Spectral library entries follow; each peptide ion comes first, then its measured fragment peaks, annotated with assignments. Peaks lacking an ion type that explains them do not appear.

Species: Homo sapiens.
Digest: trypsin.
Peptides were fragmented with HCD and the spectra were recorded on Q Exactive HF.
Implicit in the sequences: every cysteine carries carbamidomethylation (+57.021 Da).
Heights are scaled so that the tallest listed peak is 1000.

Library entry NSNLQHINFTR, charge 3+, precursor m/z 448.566
101.071,163(immonium Q) 110.072,391(immonium H) 120.081,1000(immonium F)
174.087,133(a2) 175.119,523(y1) 202.082,141(b2)
394.214,185(y6++) 537.275,336(y4) 650.356,189(y5)
787.418,221(y6)
Estimated confidence: 99%